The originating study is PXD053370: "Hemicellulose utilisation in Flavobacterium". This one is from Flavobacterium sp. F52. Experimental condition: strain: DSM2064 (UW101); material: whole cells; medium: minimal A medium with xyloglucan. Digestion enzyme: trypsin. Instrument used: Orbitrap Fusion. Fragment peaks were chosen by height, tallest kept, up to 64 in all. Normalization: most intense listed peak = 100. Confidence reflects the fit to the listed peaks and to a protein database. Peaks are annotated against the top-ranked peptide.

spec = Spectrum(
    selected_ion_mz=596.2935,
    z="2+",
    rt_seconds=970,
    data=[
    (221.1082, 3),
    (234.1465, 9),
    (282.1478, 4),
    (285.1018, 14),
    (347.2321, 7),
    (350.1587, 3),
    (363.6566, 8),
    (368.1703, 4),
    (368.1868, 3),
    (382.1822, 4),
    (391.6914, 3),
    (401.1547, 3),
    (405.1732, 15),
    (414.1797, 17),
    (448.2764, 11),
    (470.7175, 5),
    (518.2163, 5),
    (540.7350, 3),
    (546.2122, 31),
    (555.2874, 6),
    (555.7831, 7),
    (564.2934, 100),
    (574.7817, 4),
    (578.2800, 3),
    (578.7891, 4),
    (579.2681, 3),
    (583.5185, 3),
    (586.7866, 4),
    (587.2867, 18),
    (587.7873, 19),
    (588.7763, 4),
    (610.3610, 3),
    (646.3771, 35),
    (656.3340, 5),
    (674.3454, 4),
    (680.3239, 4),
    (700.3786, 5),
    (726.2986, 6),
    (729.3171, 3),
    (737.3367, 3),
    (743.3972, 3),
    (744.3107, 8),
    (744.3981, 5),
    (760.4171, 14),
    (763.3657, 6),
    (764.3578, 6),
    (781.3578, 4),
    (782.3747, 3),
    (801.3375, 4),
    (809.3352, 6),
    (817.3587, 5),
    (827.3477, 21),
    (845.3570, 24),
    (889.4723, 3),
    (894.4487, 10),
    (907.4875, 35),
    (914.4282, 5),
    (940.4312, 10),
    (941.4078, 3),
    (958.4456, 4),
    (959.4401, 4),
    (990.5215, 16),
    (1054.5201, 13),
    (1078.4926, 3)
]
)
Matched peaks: {"234.1465": "y(2) +SK", "347.2321": "y(3) +I", "448.2764": "y(4) +T", "646.3771": "y(6) +PT", "760.4171": "y(7) +N", "907.4875": "y(8) +F", "1054.5201": "y(9) +M[Oxidation]", "285.1018": "b(2) +HM[Oxidation]", "546.2122": "b(4) +FN", "744.3107": "b(6) +PT", "845.3570": "b(7) +T", "958.4456": "b(8) +I", "743.3972": "y(7)-17", "889.4723": "y(8)-18", "990.5215": "y(9)-64", "368.1703": "b(3)-64", "579.2681": "b(5)-64", "726.2986": "b(6)-18", "363.6566": "b(6)-18^2", "781.3578": "b(7)-64", "827.3477": "b(7)-18", "414.1797": "b(7)-18^2", "894.4487": "b(8)-64", "940.4312": "b(8)-18", "941.4078": "b(8)-17", "470.7175": "b(8)-18^2", "518.2163": "a(4)", "564.2934": "p-64^2", "587.2867": "p-18^2", "587.7873": "p-17^2"}
Best match: HM[Oxidation]FNPTTISK
Confidence: near certain
Close rivals: none
Modified residues: oxidation on M2
Explained intensity: 75%
Backbone bonds with an ion: 7 of 9
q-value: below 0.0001
Measured neutral mass: 1190.572 Da
Stretches of unproven order: P5-T6, S9-K10